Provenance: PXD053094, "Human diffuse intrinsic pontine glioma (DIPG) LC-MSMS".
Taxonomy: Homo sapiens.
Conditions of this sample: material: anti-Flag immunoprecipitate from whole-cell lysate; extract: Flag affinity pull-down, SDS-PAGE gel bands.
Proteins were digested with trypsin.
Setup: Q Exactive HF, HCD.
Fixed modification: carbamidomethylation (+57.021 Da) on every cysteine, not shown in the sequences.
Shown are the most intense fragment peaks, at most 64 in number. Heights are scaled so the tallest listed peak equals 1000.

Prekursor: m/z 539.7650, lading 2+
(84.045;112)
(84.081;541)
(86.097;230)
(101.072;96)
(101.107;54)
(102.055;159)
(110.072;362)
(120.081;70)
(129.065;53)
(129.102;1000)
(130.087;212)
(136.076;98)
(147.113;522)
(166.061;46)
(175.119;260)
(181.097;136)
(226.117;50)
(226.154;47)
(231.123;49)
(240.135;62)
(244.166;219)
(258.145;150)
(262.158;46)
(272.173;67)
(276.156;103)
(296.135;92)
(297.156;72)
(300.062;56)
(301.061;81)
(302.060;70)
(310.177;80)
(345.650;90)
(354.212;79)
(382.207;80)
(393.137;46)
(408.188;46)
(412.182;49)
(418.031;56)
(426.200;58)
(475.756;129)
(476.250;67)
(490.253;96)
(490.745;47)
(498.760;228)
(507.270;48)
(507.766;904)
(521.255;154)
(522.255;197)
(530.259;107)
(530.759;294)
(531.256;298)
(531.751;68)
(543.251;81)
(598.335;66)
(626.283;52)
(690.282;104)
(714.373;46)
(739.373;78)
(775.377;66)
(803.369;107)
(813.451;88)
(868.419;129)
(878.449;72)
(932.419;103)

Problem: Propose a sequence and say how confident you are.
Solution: QREEM[Oxidation]LEK, firm, 99%

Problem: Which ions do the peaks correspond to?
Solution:
147.113,y1
276.156,y2
543.251,b4
690.282,b5
345.650,b5^2
803.369,b6
932.419,b7
129.102,y1-H2O
130.087,y1-NH3
258.145,y2-H2O
739.373,b6-CH4SO
868.419,b7-CH4SO
101.072,a1
775.377,a6
507.766,prec-CH4SO^2
530.759,prec-H2O^2
531.256,prec-NH3^2
84.045,Imm-E-H2O
84.081,Imm-K-NH3
86.097,Imm-L/I
101.107,Imm-K
102.055,Imm-E